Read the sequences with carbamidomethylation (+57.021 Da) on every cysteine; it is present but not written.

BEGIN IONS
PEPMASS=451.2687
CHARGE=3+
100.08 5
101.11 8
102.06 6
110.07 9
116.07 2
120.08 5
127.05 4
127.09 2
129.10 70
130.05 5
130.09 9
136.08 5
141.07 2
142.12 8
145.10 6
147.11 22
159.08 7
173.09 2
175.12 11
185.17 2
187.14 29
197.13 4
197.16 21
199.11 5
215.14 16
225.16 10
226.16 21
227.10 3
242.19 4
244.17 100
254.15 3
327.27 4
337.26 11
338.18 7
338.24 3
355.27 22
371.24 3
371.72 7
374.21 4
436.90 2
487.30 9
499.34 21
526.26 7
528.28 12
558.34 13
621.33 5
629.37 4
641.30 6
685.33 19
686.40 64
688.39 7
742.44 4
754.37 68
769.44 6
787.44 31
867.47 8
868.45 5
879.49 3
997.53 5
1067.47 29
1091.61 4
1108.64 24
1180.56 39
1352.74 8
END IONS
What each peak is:
* 147.11 = y1
* 244.17 = y2
* 997.53 = y10
* 242.19 = b2
* 355.27 = b3
* 1108.64 = b11
* 129.10 = y1-H2O
* 130.09 = y1-NH3
* 226.16 = y2-H2O
* 225.16 = b2-NH3
* 337.26 = b3-H2O
* 338.24 = b3-NH3
* 1091.61 = b11-NH3
* 101.11 = a1
* 327.27 = a3
* 526.26 = internal PEGGGK
* 102.06 = E immonium
Match: KLIPEGGGKIDPK
ID confidence: high
Next best: none close
Elemental formula: C61H106N16O18 | Monoisotopic mass: 1350.7871 Da | Bond coverage: 4 of 12 | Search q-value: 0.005 | Neutral mass: 1350.784 Da | Residues the ladder does not order: K1-L2, P4-D11

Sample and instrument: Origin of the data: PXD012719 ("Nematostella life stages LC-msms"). The sample comes from Nematostella vectensis. Protease used: trypsin. Spectra from Q Exactive. Where isotope peaks gave a fragment's charge, it was converted to its singly charged m/z.